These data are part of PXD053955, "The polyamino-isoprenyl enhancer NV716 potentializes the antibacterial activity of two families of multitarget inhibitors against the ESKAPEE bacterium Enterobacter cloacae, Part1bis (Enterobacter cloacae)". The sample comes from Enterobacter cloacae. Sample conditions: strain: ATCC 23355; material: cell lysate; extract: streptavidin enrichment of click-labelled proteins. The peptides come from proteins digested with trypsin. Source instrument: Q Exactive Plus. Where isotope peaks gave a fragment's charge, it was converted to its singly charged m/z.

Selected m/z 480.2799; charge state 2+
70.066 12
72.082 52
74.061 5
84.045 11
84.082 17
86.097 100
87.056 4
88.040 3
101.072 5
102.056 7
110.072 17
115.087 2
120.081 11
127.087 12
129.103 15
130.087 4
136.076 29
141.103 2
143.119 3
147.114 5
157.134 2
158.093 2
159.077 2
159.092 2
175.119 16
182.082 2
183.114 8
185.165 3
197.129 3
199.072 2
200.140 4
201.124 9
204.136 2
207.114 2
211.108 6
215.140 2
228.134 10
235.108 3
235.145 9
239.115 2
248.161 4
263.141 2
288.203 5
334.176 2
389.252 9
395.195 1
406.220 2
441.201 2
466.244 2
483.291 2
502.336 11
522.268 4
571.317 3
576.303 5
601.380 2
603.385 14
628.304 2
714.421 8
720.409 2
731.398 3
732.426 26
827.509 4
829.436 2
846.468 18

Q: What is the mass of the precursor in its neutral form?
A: With 1.00728 as the proton mass, (m/z − 1.00728) × 2 = 958.545 Da.

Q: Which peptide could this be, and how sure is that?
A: LNETLTLR
P(correct): 0.99

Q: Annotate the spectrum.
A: 74.061 immonium T; 84.045 immonium E-18; 86.097 immonium L/I; 87.056 immonium N; 102.056 immonium E; 158.093 y1-17; 175.119 y1; 197.129 internal-TL-18; 200.140 a2; 211.108 b2-17; 215.140 internal-TL; 228.134 b2; 288.203 y2; 389.252 y3; 441.201 b4-17; 502.336 y4; 571.317 b5; 603.385 y5; 714.421 y6-18; 732.426 y6; 829.436 y7-17; 846.468 y7

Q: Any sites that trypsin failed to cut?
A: No.

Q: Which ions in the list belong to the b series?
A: b2 and b5.

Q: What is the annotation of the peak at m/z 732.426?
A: The ion at m/z 732.426 is y6, corresponding to the last 6 residues (ETLTLR), charge 1+.